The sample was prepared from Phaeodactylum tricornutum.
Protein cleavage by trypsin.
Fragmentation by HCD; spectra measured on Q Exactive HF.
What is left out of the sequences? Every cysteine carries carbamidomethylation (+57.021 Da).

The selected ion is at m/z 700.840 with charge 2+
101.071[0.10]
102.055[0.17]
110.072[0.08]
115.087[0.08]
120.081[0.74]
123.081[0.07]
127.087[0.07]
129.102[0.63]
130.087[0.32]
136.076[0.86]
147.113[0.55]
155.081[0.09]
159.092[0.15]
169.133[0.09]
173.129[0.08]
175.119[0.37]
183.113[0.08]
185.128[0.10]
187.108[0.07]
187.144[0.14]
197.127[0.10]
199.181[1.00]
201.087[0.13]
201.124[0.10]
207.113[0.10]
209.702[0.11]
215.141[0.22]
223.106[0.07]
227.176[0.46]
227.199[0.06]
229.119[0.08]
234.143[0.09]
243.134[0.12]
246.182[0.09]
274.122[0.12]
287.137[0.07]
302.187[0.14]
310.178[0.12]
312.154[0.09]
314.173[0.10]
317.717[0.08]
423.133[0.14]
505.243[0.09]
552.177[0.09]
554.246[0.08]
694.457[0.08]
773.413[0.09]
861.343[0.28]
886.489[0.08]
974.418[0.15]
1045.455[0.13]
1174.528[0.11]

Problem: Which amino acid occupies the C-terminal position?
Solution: K = lysine.

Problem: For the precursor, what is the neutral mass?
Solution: In daltons, 1399.665, from (m/z − 1.00728) × 2.

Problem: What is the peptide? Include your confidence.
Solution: LLEALCFDEYK [99%]

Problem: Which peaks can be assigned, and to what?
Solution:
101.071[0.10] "unassigned"
102.055[0.17] "immonium E"
110.072[0.08] "unassigned"
115.087[0.08] "unassigned"
120.081[0.74] "immonium F"
123.081[0.07] "unassigned"
127.087[0.07] "unassigned"
129.102[0.63] "y1-H2O"
130.087[0.32] "y1-NH3"
136.076[0.86] "immonium Y"
147.113[0.55] "y1"
155.081[0.09] "unassigned"
159.092[0.15] "unassigned"
169.133[0.09] "unassigned"
173.129[0.08] "unassigned"
175.119[0.37] "unassigned"
183.113[0.08] "unassigned"
185.128[0.10] "int AL"
187.108[0.07] "unassigned"
187.144[0.14] "unassigned"
197.127[0.10] "unassigned"
199.181[1.00] "a2"
201.087[0.13] "int EA"
201.124[0.10] "unassigned"
207.113[0.10] "unassigned"
209.702[0.11] "unassigned"
215.141[0.22] "int LE-CO"
223.106[0.07] "unassigned"
227.176[0.46] "b2"
227.199[0.06] "unassigned"
229.119[0.08] "unassigned"
234.143[0.09] "unassigned"
243.134[0.12] "int LE"
246.182[0.09] "unassigned"
274.122[0.12] "int LC"
287.137[0.07] "unassigned"
302.187[0.14] "unassigned"
310.178[0.12] "y2"
312.154[0.09] "unassigned"
314.173[0.10] "int LEA"
317.717[0.08] "unassigned"
423.133[0.14] "int CFD"
505.243[0.09] "unassigned"
552.177[0.09] "int CFDE"
554.246[0.08] "y4"
694.457[0.08] "unassigned"
773.413[0.09] "unassigned"
861.343[0.28] "y6"
886.489[0.08] "unassigned"
974.418[0.15] "y7"
1045.455[0.13] "y8"
1174.528[0.11] "y9"

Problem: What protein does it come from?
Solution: Uncharacterized protein (PHATRDRAFT_47811, B7G500), residues 303 to 313.